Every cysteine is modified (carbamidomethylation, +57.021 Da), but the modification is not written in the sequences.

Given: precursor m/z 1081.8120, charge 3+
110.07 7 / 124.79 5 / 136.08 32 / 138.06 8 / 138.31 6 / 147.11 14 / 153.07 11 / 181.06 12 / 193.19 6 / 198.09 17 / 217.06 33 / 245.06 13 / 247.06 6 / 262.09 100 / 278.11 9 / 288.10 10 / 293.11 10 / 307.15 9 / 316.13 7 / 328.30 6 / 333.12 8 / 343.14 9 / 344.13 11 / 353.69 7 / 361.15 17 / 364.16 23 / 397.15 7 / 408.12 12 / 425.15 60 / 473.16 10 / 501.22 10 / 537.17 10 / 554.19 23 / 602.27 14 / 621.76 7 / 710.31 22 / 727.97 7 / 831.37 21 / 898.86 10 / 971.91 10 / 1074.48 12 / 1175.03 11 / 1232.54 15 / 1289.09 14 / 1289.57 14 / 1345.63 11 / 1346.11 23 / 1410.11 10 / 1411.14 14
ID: M[Oxidation]NYELLDSNARPTATCTTNGWTQTHGCK
Confidence: confident
Mods: oxidation on M1 | Molecular formula: C133H207N41O48S3 | Calculated monoisotopic mass: 3242.4179 Da | Precursor error: -1.2 ppm | Explained intensity: 65% | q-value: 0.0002 | Source protein: Complement factor H (LOC106595673, A0ABM3CBC1) | Taxon: Salmo salar | Neutral mass: 3242.414 Da | Order not shown by the fragments: M1-N2, S8-T17, T18-N19, G20-W21, T22-Q23
Identified fragments:
  147.11 y1
  307.15 y2
  364.16 y3
  501.22 y4
  602.27 y5
  831.37 y7
  1074.48 y9
  1289.57 y11
  1175.03 y21^2+
  1232.54 y22^2+
  1289.09 y23^2+
  1345.63 y24^2+
  262.09 b2
  425.15 b3
  554.19 b4
  198.09 b2-CH4SO
  245.06 b2-NH3
  361.15 b3-CH4SO
  408.12 b3-NH3
  537.17 b4-NH3
  397.15 a3
  278.11 internal NY
  293.11 internal YE
  110.07 imm H
  136.08 imm Y

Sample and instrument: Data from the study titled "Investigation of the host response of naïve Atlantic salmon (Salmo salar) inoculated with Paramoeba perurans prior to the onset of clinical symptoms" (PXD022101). The sample analysed here came from Salmo salar. Experimental condition: material: blood serum. Proteins were proteolysed with trypsin. How were the spectra acquired? On Q Exactive, using HCD.